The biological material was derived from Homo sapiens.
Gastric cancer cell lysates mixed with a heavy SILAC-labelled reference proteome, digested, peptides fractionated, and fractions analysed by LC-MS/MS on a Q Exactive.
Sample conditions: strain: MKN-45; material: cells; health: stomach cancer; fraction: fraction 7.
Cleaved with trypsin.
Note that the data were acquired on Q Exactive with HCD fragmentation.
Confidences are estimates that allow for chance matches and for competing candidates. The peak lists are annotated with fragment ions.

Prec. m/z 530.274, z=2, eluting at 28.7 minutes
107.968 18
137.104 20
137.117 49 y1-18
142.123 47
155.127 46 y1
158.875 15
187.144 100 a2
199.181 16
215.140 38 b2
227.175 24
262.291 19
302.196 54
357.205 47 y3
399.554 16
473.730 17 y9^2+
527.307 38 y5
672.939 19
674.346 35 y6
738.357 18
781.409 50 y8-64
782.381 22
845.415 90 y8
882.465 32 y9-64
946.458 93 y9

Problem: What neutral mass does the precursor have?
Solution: In daltons, 1058.533, from (m/z − 1.00728) × 2.

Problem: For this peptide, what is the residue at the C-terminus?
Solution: K = lysine.

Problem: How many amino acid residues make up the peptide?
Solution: It contains 10 residues.

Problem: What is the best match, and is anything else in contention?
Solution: ITGNM(ox)GLAMK(+8), 99%

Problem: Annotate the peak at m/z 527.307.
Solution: Ion y5 is the peak at m/z 527.307: the last 5 residues (GLAMK), charge 1+.

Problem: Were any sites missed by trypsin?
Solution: It has none.